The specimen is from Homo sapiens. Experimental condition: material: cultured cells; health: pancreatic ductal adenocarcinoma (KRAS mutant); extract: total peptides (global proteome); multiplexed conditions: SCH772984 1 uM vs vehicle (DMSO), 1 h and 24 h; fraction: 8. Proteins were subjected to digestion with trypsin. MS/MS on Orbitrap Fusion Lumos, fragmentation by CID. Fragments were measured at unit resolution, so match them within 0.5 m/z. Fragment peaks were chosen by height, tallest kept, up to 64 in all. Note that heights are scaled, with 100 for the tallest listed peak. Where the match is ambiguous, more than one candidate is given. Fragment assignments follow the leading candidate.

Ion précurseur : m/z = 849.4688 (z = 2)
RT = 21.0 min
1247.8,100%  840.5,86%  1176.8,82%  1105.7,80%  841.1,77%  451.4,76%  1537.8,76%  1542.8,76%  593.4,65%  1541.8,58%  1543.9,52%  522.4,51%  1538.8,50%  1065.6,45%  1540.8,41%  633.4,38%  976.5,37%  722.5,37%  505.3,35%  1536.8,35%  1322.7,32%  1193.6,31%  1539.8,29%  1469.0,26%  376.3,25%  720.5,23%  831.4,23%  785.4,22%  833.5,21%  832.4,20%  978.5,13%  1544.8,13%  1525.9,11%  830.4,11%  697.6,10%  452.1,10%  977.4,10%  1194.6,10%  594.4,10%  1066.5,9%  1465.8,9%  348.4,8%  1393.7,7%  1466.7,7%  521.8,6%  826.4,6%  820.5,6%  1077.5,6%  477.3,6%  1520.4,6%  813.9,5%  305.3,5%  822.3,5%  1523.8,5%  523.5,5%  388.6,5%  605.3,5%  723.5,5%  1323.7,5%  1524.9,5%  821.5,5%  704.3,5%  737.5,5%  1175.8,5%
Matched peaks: y1 at 451.4 | y2 at 522.4 | y3 at 593.4 | y4 at 722.5 | y6 at 978.5 | y7 at 1065.6 | y8 at 1193.6 | y9 at 1322.7 | b1 at 376.3 | b2 at 505.3 | b3 at 633.4 | b4 at 720.5 | b6 at 976.5 | b7 at 1105.7 | y5-NH3 at 833.5 | y8-H2O at 1175.8 | b5-H2O at 830.4 | b5-NH3 at 831.4 | a1 at 348.4 | a2 at 477.3 | a3 at 605.3 | a5 at 820.5 | a7 at 1077.5 | p-H2O 2+ at 840.5 | y2 13C at 523.5 | y3 13C at 594.4 | y4 13C at 723.5 | b6 13C at 977.4 | y7 13C at 1066.5 | y8 13C at 1194.6 | y9 13C at 1323.7
Call: [TMTpro]-AEQSQQEAAK[TMTpro] - very high
Mods: a TMTpro tag on the N-terminus and a TMTpro tag on K10 | Calculated monoisotopic mass: 1696.9241 Da | Share of listed intensity explained: 48% | Backbone bonds with an ion: 8 of 9 | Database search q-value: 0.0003 | Organism: Homo sapiens | Neutral mass: 1696.923 Da